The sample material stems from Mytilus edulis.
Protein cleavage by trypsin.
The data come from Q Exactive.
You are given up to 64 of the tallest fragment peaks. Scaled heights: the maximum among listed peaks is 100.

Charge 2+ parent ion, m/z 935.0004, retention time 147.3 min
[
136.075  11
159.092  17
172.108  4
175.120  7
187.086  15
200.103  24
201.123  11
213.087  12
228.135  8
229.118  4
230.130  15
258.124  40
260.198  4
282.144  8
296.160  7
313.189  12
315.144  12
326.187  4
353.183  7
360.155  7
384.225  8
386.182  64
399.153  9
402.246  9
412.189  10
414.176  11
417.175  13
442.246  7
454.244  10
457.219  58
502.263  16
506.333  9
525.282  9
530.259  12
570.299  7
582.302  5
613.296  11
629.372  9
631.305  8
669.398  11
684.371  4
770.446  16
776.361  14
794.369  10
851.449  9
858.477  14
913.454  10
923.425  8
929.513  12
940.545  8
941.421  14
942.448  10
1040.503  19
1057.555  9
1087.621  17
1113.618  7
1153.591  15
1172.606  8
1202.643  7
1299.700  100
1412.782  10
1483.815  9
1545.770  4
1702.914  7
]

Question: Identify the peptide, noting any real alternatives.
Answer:
1. AWQALPDFGITYFVIK, 99%

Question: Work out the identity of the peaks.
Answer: immonium Y = 136.08, immonium W = 159.09, internal-QA-CO = 172.11, internal-QA = 200.10, internal-PD = 213.09, a2 = 230.13, b2 = 258.12, y2 = 260.20, internal-QAL = 313.19, internal-WQ = 315.14, internal-PDF = 360.16, b3 = 386.18, internal-TYF = 412.19, internal-PDFG = 417.18, b4 = 457.22, y4 = 506.33, internal-PDFGI = 530.26, b5 = 570.30, internal-PDFGIT = 631.31, y5 = 669.40, y6 = 770.45, y8 = 940.55, y9 = 1087.62, y10 = 1202.64, y11 = 1299.70, y12 = 1412.78, y13 = 1483.82

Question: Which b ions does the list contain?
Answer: b2, b3, b4 and b5.

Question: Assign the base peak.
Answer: Ion: y11. m/z: 1299.700. Corresponds to the last 11 residues (PDFGITYFVIK), charge 1+.

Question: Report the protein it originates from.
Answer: FERMT2 (MEDL_4522, A0A8S3PYD6), residues 554 to 569.